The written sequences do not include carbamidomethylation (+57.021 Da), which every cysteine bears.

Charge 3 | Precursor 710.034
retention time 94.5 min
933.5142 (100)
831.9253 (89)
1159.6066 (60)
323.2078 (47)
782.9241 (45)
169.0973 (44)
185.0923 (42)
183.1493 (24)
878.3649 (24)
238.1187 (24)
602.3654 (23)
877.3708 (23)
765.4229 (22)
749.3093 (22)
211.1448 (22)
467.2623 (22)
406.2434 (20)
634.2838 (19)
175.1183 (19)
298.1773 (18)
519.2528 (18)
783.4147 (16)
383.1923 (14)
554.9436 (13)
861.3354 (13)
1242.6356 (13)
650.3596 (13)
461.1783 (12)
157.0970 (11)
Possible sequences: {"LPSPAPPKT[Phospho]PEPAYTVLNR": 0.99}
Molecular formula: C94H151N24O30P; Calculated monoisotopic mass: 2127.0766 Da; Cleavages seen: 8 of 18; Precursor neutral mass: 2127.080 Da
Ions assigned:
- int. PS-CO, 157.0970
- int. PA, 169.0973
- y1, 175.1183
- a2, 183.1493
- int. PS, 185.0923
- b2, 211.1448
- b3, 298.1773
- int. PPK, 323.2078
- y8++, 467.2623
- y5, 602.3654
- y6, 765.4229
- y14-H3PO4++, 782.9241
- y14++, 831.9253
- y8, 933.5142
- y10, 1159.6066
- y11-H3PO4, 1242.6356

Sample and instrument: Taxon: Caenorhabditis elegans. Sample conditions: material: whole animals, neuronal proteins labelled by TurboID; genotype: pan-neuronal pkc-1(A160E) gain of function; pan-neuronal TurboID; time: young adult; extract: streptavidin-enriched proteins, phosphopeptides. Enzyme: trypsin. Acquisition: HCD on Q Exactive HF.